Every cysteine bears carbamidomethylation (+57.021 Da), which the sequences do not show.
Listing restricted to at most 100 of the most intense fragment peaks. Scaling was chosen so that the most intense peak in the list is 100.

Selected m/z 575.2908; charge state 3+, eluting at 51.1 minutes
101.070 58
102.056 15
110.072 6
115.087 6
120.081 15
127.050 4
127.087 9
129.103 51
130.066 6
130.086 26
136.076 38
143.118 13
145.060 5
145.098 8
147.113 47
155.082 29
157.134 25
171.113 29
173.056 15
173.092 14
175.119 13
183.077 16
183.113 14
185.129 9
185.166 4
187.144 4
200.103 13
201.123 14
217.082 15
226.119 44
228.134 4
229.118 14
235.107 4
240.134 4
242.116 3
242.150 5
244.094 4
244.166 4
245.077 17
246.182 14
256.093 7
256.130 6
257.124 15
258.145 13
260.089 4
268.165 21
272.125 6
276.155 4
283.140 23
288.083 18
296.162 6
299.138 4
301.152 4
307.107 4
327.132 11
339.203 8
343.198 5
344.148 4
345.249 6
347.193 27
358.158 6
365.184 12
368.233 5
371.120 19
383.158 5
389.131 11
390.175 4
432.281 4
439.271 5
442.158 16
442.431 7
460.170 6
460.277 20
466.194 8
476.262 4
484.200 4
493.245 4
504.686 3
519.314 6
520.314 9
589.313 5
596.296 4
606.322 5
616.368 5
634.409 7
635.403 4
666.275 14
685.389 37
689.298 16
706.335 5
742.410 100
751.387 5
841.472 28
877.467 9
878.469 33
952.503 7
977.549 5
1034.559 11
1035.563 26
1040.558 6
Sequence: (pyro)-QAIDGDTAQVGPQIAEK [secure]
PTMs: cyclisation to pyroglutamate on the N-terminus | Theoretical neutral mass: 1722.8424 Da | Backbone bonds with an ion: 9 of 16 | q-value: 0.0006 | Observed mass: 1722.851 Da
Matched peaks: 101.070: immonium Q; 102.056: immonium E; 129.103: y1-H2O; 130.066: y2-NH3^2; 130.086: y1-NH3; 147.113: y1; 155.082: a2; 183.077: b2; 258.145: y2-H2O; 268.165: a3; 276.155: y2; 283.140: internal-GPQ; 288.083: internal-DGD; 296.162: b3; 301.152: internal-TAQ; 339.203: internal-PQI; 343.198: y6^2; 347.193: y3; 389.131: internal-DGDT; 460.277: y4; 666.275: b7-H2O; 685.389: y6; 706.335: y14-NH3^2; 742.410: y7; 841.472: y8; 952.503: y9-NH3

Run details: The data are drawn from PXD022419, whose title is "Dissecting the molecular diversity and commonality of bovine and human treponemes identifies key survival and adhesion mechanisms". The sample: organism: Treponema sp. T19; material: cell pellet. Protease used: trypsin. The data come from Q Exactive.